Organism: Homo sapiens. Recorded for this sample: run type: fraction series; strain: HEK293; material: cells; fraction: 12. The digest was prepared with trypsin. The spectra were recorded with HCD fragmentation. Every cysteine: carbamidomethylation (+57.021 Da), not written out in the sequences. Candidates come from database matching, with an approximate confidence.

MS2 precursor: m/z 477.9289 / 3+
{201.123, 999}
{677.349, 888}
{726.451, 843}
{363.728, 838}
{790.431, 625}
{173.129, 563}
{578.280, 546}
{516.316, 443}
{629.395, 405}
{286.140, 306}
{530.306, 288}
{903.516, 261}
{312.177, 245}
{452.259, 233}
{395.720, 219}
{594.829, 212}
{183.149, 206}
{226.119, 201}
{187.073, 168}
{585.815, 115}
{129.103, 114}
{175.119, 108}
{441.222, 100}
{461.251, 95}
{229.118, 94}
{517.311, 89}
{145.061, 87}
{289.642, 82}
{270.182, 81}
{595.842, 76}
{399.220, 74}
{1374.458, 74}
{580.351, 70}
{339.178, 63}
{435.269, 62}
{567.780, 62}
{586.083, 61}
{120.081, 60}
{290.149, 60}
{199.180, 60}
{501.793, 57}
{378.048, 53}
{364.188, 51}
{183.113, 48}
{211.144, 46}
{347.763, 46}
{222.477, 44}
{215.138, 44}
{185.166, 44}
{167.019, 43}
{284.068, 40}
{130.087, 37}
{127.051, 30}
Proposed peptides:
#1 [Carbamyl]-TVEGVLIVHEHR, 0.99
Mods: carbamylation on the N-terminus; Chemical formula: C62H102N20O19; Calculated mass: 1430.7630 Da; Mass error: +1.3 ppm; Explained intensity: 56%; Bonds covered: 11 of 11; Source protein: Cleavage and polyadenylation specificity factor subunit 5 (NUDT21, O43809); Position in protein: 79-90; Organism: Homo sapiens; Order not fixed by the main ion series: none
Assigned peaks: 175.119: y1 | 312.177: y2 | 441.222: y3 | 578.280: y4 | 289.642: y4 2+ | 677.349: y5 | 339.178: y5 2+ | 790.431: y6 | 395.720: y6 2+ | 903.516: y7 | 452.259: y7 2+ | 501.793: y8 2+ | 530.306: y9 2+ | 594.829: y10 2+ | 145.061: b1 | 585.815: y10-H2O 2+ | 226.119: b2-H2O | 187.073: int. EG | 201.123: int. VE-CO | 229.118: int. VE | 270.182: int. GVL | 286.140: int. VEG | 399.220: int. EGVL